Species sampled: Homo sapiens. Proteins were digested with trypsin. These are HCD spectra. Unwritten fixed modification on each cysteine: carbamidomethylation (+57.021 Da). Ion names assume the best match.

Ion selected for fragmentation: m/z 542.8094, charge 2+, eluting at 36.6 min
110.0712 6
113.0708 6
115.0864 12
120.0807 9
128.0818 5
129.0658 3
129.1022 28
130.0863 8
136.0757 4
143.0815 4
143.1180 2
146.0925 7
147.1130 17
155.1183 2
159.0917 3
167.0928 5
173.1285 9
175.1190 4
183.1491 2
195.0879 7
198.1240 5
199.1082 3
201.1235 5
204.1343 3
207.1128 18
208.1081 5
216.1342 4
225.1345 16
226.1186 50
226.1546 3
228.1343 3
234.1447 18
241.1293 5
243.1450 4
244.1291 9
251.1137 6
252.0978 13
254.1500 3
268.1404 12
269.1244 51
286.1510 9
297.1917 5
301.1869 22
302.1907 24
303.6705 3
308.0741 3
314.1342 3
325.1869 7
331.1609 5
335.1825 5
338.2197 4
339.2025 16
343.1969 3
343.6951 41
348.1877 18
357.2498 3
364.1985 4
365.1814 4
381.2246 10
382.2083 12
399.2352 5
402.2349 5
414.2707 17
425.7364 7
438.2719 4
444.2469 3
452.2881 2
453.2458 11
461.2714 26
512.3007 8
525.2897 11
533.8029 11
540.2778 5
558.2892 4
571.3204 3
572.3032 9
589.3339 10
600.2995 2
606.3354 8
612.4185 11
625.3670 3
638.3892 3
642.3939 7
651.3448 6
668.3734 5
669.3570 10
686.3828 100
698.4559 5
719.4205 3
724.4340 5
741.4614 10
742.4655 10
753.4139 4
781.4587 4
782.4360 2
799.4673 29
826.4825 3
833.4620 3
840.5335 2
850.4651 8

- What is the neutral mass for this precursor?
  1083.604 Da, from (m/z − 1.00728) × 2.

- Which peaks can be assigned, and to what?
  {"147.1130": "y1", "234.1447": "y2", "348.1877": "y3", "461.2714": "y4", "589.3339": "y5", "686.3828": "y6", "343.6951": "y6²⁺", "799.4673": "y7", "286.1510": "b2", "399.2352": "b3", "129.1022": "y1-H2O", "130.0863": "y1-NH3", "216.1342": "y2-H2O", "331.1609": "y3-NH3", "444.2469": "y4-NH3", "571.3204": "y5-H2O", "572.3032": "y5-NH3", "668.3734": "y6-H2O", "669.3570": "y6-NH3", "335.1825": "y6-NH3²⁺", "781.4587": "y7-H2O", "782.4360": "y7-NH3", "268.1404": "b2-H2O", "269.1244": "b2-NH3", "381.2246": "b3-H2O", "382.2083": "b3-NH3", "606.3354": "b5-H2O", "303.6705": "b5-H2O²⁺", "719.4205": "b6-H2O", "833.4620": "b7-H2O", "533.8029": "p-H2O²⁺", "198.1240": "internal PQ-CO", "226.1186": "internal PQ", "228.1343": "internal LN", "339.2025": "internal LPQ", "452.2881": "internal LPQL", "453.2458": "internal PQLN", "540.2778": "internal PQLNS"}

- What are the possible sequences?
  QR[Deamidated]LPQLNSK
Match confidence: fairly high, 90%
Not ruled out: Q[Deamidated]RLPQLNSK (very low, 10%)

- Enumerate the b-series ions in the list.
  b2 and b3.

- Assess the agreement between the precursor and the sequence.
  The error is +0.5 ppm, given a calculated m/z of 542.8091.

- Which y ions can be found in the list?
  y1, y2, y3, y4, y5, y6 and y7.

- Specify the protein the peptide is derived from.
  Phytanoyl-CoA hydroxylase-interacting protein-like (PHYHIPL, Q96FC7), residues 298 to 306.